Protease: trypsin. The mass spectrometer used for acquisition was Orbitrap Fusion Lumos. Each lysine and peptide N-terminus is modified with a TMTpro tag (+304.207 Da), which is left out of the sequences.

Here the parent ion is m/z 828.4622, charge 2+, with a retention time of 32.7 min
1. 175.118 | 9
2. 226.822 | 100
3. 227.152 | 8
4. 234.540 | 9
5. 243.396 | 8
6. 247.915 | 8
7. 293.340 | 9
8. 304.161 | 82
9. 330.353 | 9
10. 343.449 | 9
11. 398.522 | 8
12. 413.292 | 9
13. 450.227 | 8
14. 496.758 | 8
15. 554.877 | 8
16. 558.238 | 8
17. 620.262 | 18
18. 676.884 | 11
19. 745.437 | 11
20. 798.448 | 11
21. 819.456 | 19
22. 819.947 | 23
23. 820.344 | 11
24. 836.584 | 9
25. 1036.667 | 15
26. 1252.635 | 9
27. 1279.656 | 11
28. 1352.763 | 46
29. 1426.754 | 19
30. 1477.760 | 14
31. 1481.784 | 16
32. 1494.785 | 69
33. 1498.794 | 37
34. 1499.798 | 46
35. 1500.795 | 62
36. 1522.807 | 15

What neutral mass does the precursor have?
Subtract 1.00728 from the m/z and multiply the result by 2: 1654.910 Da.

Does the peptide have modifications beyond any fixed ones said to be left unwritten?
No reportable modification.

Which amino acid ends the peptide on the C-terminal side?
R = arginine.

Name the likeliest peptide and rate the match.
VKAEGGSDER
Assignment confidence: 98%
Not ruled out: n/a

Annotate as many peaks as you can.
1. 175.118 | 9 y_1
2. 226.822 | 100 ?
3. 227.152 | 8 ?
4. 234.540 | 9 ?
5. 243.396 | 8 ?
6. 247.915 | 8 ?
7. 293.340 | 9 ?
8. 304.161 | 82 y_2
9. 330.353 | 9 ?
10. 343.449 | 9 ?
11. 398.522 | 8 ?
12. 413.292 | 9 ?
13. 450.227 | 8 ?
14. 496.758 | 8 ?
15. 554.877 | 8 ?
16. 558.238 | 8 ?
17. 620.262 | 18 y_6
18. 676.884 | 11 b_8^2
19. 745.437 | 11 ?
20. 798.448 | 11 ?
21. 819.456 | 19 p-H2O^2
22. 819.947 | 23 p-NH3^2
23. 820.344 | 11 y_8
24. 836.584 | 9 b_2
25. 1036.667 | 15 b_4
26. 1252.635 | 9 y_9
27. 1279.656 | 11 ?
28. 1352.763 | 46 b_8
29. 1426.754 | 19 ?
30. 1477.760 | 14 ?
31. 1481.784 | 16 ?
32. 1494.785 | 69 ?
33. 1498.794 | 37 ?
34. 1499.798 | 46 ?
35. 1500.795 | 62 ?
36. 1522.807 | 15 ?

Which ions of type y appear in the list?
y1, y2, y6, y8 and y9.